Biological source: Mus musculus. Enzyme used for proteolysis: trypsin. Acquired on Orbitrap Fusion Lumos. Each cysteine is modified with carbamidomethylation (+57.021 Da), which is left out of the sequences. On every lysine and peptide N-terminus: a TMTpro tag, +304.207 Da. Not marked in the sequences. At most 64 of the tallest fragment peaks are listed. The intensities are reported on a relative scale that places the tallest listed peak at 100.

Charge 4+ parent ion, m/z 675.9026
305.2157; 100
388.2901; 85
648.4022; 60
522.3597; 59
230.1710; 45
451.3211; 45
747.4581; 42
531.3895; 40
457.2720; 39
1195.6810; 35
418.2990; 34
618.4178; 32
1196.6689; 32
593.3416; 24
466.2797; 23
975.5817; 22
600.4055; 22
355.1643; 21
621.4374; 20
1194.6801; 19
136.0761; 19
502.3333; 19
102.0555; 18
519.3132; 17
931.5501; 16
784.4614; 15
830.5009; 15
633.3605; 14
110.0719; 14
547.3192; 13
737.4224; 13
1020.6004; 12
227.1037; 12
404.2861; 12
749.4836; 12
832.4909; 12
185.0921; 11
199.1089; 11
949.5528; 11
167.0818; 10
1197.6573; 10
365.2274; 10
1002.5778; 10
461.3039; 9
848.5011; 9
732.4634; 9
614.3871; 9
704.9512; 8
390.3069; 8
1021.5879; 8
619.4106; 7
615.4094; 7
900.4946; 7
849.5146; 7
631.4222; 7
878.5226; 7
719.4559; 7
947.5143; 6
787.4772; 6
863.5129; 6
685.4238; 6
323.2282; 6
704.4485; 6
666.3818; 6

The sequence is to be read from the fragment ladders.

Precursor neutral mass is 2699.581 Da (m/z 675.9026, charge state 4+).

y series read C-terminus first; origin at water plus a proton (19.018):
y1 451.3211: +432.3033 = K(+304.21)
y2 522.3597: +71.0386 = A
y3 621.4374: +99.0777 = V
y4 749.4836: +128.0462 = Q
y5 878.5226: +129.0390 = E
y6 975.5817: +97.0591 = P
End of the y ladder to MH+: 1725.01 = an unresolved gap

Reading from the N-terminal end, the b series starts at a proton (1.007):
b1 418.2990: +417.2917 = L/I with the terminal +304.21
b2 531.3895: +113.0905 = L/I
b3 618.4178: +87.0283 = S
b4 747.4581: +129.0403 = E
b5 848.5011: +101.0430 = T
b6 949.5528: +101.0517 = T
b7 1020.6004: +71.0476 = A

b 1020.6004 plus y 975.5817 differs from the neutral mass plus two protons by 705.41 = an unresolved gap

The steps fix LLSETTA[705.41]PEQVAK, where a mass stands for residues that they leave open. Mass does not tell L from I, so L stands for either.

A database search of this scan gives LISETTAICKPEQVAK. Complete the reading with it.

Gap 705.41 -> IC[Carbamidomethyl]K[TMTpro] (705.417)
Peptide mass: 2699.571 Da (calculated).

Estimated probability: 99%
Interpreted peaks: 451.32 = y1; 522.36 = y2; 621.44 = y3; 749.48 = y4; 878.52 = y5; 975.58 = y6; 704.45 = y7²⁺; 784.46 = y8²⁺; 418.30 = b1; 531.39 = b2; 618.42 = b3; 747.46 = b4; 848.50 = b5; 949.55 = b6; 1020.60 = b7; 863.51 = b10²⁺; 732.46 = y4-NH3; 832.49 = y9-NH3²⁺; 600.41 = b3-H2O; 830.50 = b5-H2O; 931.55 = b6-H2O; 1002.58 = b7-H2O; 390.31 = a1; 355.16 = int. PEQ; 102.06 = immonium E; 305.22 = cleaved tag; 704.95 = y7²⁺+i